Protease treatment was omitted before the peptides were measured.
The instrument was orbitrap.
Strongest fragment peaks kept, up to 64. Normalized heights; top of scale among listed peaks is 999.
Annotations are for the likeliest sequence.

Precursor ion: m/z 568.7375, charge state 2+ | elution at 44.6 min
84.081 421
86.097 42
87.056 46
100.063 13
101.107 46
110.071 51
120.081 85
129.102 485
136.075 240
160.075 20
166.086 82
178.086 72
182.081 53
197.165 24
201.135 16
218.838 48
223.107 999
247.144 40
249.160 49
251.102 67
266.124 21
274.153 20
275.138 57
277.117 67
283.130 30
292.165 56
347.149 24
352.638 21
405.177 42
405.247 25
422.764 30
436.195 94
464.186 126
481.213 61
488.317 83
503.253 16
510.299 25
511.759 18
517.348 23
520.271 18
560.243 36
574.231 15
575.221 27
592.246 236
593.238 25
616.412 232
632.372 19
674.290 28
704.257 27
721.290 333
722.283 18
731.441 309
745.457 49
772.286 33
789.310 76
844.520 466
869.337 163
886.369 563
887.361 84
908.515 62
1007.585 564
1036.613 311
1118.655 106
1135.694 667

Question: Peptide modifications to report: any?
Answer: No reportable modification.

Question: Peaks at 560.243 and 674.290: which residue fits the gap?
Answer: Gap of 114.047 observed, consistent with residue mass 114.043 for asparagine (N).

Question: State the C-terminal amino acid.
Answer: F = phenylalanine.

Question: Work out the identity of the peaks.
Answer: y1+ at 166.086, y4+ at 560.243, y5+ at 674.290, y6+ at 789.310, y7+ at 886.369, b2+ at 251.102, y2-H2O+ at 277.117, y3-H2O+ at 405.177, y6-NH3+ at 772.286, y7-NH3+ at 869.337, a2+ at 223.107, int. PDNH at 464.186, int. PDNHQ at 592.246, int. PDNHQE at 721.290, Imm-N at 87.056, Imm-H at 110.071, Imm-F at 120.081, Imm-Y at 136.075

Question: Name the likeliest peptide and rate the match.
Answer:
1. SYPDNHQEF (0.99)

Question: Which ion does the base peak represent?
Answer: The annotation at m/z 223.107 is a2+, which stands for the first 2 residues (SY), charge 1+, minus CO.